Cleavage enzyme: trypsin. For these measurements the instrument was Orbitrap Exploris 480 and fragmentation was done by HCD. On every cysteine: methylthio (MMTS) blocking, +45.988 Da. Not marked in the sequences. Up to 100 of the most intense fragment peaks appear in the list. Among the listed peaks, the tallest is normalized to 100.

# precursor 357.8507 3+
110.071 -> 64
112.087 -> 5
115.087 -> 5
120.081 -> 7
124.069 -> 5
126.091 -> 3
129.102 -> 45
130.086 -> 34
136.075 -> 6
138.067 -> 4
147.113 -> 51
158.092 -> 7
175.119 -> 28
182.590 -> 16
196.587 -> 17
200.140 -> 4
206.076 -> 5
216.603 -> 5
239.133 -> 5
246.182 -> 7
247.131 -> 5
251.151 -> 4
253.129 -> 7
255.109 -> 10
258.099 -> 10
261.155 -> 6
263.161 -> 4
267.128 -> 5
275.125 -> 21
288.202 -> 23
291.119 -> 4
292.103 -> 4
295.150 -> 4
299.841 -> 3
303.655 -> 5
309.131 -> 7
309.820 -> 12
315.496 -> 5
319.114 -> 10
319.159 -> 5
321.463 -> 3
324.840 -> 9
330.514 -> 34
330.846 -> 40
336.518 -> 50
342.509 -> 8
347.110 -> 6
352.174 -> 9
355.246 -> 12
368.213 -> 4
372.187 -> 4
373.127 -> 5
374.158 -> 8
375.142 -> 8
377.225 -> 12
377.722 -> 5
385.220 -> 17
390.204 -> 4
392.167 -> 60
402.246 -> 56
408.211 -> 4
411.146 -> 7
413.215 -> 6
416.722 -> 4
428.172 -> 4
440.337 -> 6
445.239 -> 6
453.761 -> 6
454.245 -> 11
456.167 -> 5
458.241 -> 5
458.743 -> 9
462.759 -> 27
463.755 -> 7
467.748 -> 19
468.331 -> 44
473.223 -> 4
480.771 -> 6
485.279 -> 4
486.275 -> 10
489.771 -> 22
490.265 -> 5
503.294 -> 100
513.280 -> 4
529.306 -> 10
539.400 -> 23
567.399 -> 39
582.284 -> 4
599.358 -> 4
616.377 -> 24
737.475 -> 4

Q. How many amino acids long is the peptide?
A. It has 9 residues.

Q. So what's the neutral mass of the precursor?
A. Taking the proton mass 1.00728 off the m/z and then multiplying by 3 gives 1070.530 Da.

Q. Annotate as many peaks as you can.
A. 175.119 = y1 +R | 288.202 = y2 +L | 402.246 = y3 +N | 503.294 = y4 +T | 616.377 = y5 +L | 377.225 = y6^2+ +H | 462.759 = y8^2+ +GN | 456.167 = b4 | 158.092 = y1-NH3 | 385.220 = y3-NH3 | 485.279 = y4-H2O | 486.275 = y4-NH3 | 599.358 = y5-NH3 | 368.213 = y6-H2O^2+ | 454.245 = y8-NH3^2+ | 255.109 = b3-CH4SO | 392.167 = b4-CH4SO | 428.172 = a4 | 336.518 = parent-CH4SO^3+ | 352.174 = parent-NH3^3+ | 309.131 = internal GNH | 110.071 = immonium H | 112.087 = immonium R-NH3

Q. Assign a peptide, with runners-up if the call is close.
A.
1. M[+15.9949]GNHLTNLR: very high

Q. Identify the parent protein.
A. Ferritin light chain 1 (Ftl1, P02793), residues 145 to 153 (other genes whose proteins hold it: 8).

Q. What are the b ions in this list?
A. b4.

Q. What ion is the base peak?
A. m/z 503.294 corresponds to y4, i.e. the last 4 residues (TNLR), charge 1+.